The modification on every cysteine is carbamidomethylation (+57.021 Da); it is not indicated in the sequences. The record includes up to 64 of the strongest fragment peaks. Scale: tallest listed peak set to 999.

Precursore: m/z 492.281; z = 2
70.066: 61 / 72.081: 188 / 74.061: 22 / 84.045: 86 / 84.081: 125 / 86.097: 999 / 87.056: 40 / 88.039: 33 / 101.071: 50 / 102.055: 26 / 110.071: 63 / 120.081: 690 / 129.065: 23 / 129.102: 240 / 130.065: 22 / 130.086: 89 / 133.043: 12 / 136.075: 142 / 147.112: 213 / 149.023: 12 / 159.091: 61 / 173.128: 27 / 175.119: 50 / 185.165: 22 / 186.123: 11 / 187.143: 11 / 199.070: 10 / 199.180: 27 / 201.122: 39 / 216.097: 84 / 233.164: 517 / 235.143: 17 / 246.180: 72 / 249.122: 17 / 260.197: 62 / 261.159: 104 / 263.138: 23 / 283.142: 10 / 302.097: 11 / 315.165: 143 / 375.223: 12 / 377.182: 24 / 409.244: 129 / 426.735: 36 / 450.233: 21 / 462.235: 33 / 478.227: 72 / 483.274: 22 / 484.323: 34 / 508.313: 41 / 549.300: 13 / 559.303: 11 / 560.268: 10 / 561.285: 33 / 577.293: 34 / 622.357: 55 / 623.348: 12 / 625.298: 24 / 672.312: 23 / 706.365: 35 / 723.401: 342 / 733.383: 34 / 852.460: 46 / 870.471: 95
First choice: LFTNVYVK 0.99
Modifications: none
Matched intensity: 82%
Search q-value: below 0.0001
Taxon: Nasonia vitripennis
Precursor neutral mass: 982.547 Da
Residues whose order the peaks leave open: none
Ion assignments:
- imm V, 72.081
- imm T, 74.061
- imm K-NH3, 84.081
- imm L/I, 86.097
- imm N, 87.056
- imm F, 120.081
- y1-H2O, 129.102
- y1-NH3, 130.086
- imm Y, 136.075
- y1, 147.112
- int TN, 216.097
- a2, 233.164
- int VY-CO, 235.143
- y2, 246.180
- int FT, 249.122
- b2, 261.159
- int VY, 263.138
- int TNV, 315.165
- int NVY, 377.182
- y3, 409.244
- y7-H2O^2+, 426.735
- int FTNV, 462.235
- int TNVY, 478.227
- precursor-H2O^2+, 483.274
- y4, 508.313
- y5, 622.357
- y6, 723.401
- y7-H2O, 852.460
- y7, 870.471

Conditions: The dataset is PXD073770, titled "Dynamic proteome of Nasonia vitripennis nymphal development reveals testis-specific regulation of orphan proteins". The sample under study is from Nasonia vitripennis. Proteomic profiling of heads, legs and testes of Nasonia vitripennis males across four successive pupal stages (white, red-eyed white, bicolor, black nymph), with a focus on testis differentiation. Each tissue and stage was sampled as three independent pools of 64 wasps. Proteolytic enzyme: trypsin. These spectra were measured on Q Exactive HF.